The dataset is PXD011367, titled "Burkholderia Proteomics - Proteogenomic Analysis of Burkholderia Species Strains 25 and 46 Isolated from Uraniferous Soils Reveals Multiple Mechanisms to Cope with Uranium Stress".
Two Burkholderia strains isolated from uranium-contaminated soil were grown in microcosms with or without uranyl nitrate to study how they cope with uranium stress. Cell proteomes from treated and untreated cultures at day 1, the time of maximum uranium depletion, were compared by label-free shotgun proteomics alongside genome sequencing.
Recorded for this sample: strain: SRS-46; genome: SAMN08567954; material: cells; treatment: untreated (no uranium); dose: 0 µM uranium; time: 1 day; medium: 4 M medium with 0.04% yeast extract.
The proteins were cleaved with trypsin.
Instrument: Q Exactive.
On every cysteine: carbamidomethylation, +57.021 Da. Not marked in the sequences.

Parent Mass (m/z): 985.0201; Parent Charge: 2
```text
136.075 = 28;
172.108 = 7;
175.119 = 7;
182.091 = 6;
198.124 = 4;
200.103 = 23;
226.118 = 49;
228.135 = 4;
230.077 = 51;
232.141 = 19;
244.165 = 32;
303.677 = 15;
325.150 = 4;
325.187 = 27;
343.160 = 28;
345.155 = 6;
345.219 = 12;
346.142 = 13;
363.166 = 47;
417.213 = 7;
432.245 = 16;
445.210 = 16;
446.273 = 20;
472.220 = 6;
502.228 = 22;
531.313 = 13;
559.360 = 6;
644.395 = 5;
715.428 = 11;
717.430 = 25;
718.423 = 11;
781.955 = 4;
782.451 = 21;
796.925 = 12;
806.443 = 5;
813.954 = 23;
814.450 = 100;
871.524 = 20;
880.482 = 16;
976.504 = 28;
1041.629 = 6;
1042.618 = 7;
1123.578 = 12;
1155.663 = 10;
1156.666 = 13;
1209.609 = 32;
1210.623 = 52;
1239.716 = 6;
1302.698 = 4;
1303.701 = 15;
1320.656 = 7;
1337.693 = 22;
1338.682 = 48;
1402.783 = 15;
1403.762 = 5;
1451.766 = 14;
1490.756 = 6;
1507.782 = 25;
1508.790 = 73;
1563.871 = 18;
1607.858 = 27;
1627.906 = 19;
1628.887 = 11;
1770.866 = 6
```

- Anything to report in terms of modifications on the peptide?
  Yes, record oxidation on M7.

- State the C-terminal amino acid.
  Lysine, K.

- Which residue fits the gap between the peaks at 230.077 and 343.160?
  That is a gap of 113.083, so it matches leucine or isoleucine (L/I) (residue mass 113.084).

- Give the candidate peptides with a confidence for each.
  NDIPQVM(+15.99)NGLGVAIVSTPK (99%)

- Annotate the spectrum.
  b2 230.077
y2 244.165
precursor-NH3^2+ 976.504
b3 343.160
int PQV 325.187
y16^2+ 813.954
y9 871.524
y4 432.245
y5 531.313
y12 isotope 1156.666
y3 345.219
y7 715.428
y12 1155.663
int PQVM(+15.99) 472.220
y11 1041.629
y6 644.395
int GLG 228.135
y13 1302.698
b3-H2O 325.150

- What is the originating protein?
  Small ribosomal subunit protein uS8 (rpsH, A0A0J5WE48, Burkholderia cepacia), residues 91 to 109 (other genes whose proteins hold it: 1).